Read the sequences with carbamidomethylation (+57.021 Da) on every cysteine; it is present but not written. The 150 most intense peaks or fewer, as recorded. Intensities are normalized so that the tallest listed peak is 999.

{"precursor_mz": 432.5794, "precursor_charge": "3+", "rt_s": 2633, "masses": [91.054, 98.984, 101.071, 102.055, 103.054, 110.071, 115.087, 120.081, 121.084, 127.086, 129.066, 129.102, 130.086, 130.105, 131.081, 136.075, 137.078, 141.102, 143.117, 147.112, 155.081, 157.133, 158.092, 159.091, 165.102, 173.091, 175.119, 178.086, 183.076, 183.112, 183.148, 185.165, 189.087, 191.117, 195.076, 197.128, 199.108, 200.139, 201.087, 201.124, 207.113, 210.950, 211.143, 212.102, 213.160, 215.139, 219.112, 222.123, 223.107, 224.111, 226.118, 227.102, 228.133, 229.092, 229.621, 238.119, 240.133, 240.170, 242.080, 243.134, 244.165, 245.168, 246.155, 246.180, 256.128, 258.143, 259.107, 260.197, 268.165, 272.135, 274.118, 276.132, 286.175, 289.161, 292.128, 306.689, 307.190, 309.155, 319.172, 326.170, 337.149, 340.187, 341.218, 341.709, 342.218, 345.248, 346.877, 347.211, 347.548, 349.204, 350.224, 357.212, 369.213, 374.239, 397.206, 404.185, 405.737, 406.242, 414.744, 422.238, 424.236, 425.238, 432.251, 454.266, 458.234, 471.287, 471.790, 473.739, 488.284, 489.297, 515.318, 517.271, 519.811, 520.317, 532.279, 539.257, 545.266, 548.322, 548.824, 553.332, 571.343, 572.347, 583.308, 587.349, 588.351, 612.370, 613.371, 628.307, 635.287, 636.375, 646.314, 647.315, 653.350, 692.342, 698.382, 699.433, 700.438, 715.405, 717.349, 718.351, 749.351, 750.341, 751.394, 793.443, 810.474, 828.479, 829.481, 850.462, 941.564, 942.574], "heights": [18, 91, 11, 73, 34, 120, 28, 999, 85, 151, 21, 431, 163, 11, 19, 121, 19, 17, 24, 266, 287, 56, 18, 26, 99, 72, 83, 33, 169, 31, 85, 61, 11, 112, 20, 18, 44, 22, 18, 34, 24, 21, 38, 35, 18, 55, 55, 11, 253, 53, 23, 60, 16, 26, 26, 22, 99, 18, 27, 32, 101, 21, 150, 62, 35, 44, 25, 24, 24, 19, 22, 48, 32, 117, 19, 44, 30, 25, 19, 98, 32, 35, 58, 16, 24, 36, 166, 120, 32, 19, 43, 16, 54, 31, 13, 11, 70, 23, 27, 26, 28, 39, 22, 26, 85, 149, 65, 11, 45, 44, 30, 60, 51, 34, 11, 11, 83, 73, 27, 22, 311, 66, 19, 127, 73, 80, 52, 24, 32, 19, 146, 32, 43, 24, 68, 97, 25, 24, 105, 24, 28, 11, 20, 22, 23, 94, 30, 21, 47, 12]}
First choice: EAGPLEKPEVVK
Estimated confidence: very high, 99%
Modified residues: none; Formula: C58H98N14O19; Calculated monoisotopic mass: 1294.7133 Da; Precursor error: +2.4 ppm; Intensity explained: 35%; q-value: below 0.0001; Protein: 40S ribosomal protein S15 (Q2XSC2); Residues: 71-82
Assignments: {"102.055": "a1", "129.102": "y1-H2O", "130.086": "y1-NH3", "130.105": "y1-H2O iso1", "147.112": "y1", "173.091": "a2", "183.076": "b2-H2O", "201.087": "b2", "226.118": "int. AGP", "246.180": "y2", "268.165": "int. GPL", "286.175": "y5++", "326.170": "int. PEV", "337.149": "b4-H2O", "340.187": "int. PLE", "341.218": "y6-H2O++", "341.709": "y6-NH3++", "345.248": "y3", "346.877": "y9+++", "347.211": "y9+++ iso1", "347.548": "y9+++ iso2", "350.224": "y6++", "397.206": "int. GPLE", "405.737": "y7-H2O++", "406.242": "y7-H2O++ iso1", "414.744": "y7++", "425.238": "int. PEVV", "454.266": "int. KPEV", "471.287": "y8++", "471.790": "y8++ iso1", "519.811": "y9++", "520.317": "y9++ iso1", "548.322": "y10++", "548.824": "y10++ iso1", "553.332": "y5-H2O", "571.343": "y5", "572.347": "y5 iso1", "699.433": "y6", "700.438": "y6 iso1", "810.474": "y7-H2O", "828.479": "y7", "829.481": "y7 iso1", "941.564": "y8", "942.574": "y8 iso1"}

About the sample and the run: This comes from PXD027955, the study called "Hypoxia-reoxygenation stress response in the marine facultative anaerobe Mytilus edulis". Organism: Mytilus edulis. The sample: material: digestive gland mitochondria; extract: phosphoprotein enrichment; treatment: hypoxia-reoxygenation (10 min anoxia, 15 min reoxygenation). Peptides were generated by digestion with trypsin. Instrument for these spectra: Q Exactive.